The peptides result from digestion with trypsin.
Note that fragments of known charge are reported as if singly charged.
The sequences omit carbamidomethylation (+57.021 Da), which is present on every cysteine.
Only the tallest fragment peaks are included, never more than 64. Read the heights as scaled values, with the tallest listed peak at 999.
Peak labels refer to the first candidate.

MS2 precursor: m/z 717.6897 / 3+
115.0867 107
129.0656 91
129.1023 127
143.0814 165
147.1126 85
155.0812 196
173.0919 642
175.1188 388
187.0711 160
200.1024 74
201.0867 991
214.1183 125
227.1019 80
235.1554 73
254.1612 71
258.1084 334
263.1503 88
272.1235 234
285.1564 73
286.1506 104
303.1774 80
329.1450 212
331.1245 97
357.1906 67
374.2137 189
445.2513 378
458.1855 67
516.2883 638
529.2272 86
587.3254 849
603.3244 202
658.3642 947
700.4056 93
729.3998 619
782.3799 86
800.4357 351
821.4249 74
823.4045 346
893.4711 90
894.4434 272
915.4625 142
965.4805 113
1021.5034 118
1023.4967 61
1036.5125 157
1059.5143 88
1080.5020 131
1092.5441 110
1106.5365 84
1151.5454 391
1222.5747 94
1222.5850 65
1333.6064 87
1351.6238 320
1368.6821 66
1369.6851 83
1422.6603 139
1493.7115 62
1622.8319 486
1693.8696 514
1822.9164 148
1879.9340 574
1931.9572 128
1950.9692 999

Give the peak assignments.
ion	m/z
int(AA-CO)	115.0867
int(AG)	129.0656
int(AA)	143.0814
a2+	173.0919
y1+	175.1188
int(GE)	187.0711
int(AQ)	200.1024
b2+	201.0867
int(AAA)	214.1183
int(PR)	254.1612
int(EAG)	258.1084
b3+	272.1235
int(AAAA)	285.1564
y2-NH3+	286.1506
y2+	303.1774
b4+	329.1450
int(AGSD)	331.1245
y3-NH3+	357.1906
y3+	374.2137
y4+	445.2513
b5+	458.1855
y5+	516.2883
b6+	529.2272
y6+	587.3254
y7+	658.3642
y8+	729.3998
b8+	782.3799
y9+	800.4357
y10+	915.4625
b11+	1021.5034
y12+	1059.5143
b12+	1092.5441
b15-H2O+	1333.6064
b15+	1351.6238
y16+	1369.6851
b16+	1422.6603
y18+	1622.8319
y19+	1693.8696
y20+	1822.9164
y21+	1879.9340
y22+	1950.9692

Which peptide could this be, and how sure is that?
AEAGEAPRPAAAGSDAAAAAAAQR (prob. 99%)

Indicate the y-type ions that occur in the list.
y1, y2, y3, y4, y5, y6, y7, y8, y9, y10, y12, y16, y18, y19, y20, y21 and y22.

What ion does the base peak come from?
m/z 1950.9692 is labelled y22+, which refers to the last 22 residues (AGEAPRPAAAGSDAAAAAAAQR), charge 1+.